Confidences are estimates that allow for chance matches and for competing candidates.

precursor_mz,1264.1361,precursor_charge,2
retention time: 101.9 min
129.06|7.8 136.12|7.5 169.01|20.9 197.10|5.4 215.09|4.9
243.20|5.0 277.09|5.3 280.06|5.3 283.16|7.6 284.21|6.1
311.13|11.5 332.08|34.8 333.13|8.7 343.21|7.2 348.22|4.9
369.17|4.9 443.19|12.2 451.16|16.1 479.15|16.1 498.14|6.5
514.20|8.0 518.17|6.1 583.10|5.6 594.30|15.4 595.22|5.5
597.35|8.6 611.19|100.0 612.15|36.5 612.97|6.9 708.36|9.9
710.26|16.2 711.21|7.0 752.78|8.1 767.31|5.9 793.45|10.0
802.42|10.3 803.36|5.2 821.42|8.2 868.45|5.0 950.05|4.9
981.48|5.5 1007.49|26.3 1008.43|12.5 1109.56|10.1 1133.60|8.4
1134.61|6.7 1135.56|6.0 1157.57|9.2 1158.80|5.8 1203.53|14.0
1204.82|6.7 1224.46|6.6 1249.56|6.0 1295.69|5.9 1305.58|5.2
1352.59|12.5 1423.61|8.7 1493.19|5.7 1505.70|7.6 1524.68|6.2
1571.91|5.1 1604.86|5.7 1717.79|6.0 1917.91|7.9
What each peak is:
| m/z | ion |
|---|---|
| 280.06 | y2 |
| 443.19 | y3 |
| 514.20 | y4 |
| 611.19 | y5 |
| 710.26 | y6 |
| 1423.61 | y13 |
| 708.36 | b6 |
| 821.42 | b7 |
| 1007.49 | b9 |
| 1203.53 | b11 |
| 752.78 | b14++ |
| 802.42 | b15++ |
| 594.30 | y5-NH3 |
| 283.16 | b3-H2O |
| 793.45 | a7 or y7-H2O |
| 136.12 | Imm-Y |
| 595.22 | y5-NH3 13C |
| 612.15 | y5 13C |
| 711.21 | y6 13C |
| 1008.43 | b9 13C |
Suggested sequence: KTAEDYLGEPVTEAVITVPAYFN - 0.99
Modified residues: none
Molecular formula: C116H175N25O38
Share of listed intensity explained: 48%
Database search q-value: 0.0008
Neutral mass: 2526.258 Da
Residues whose order the peaks leave open: K1-Y6, G8-E9, T12-A14, I16-T17, F22-N23

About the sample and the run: Protein digestion was performed with trypsin. Measured on Orbitrap Fusion (HCD). Fragment masses are of low resolution, good to about 0.5 m/z.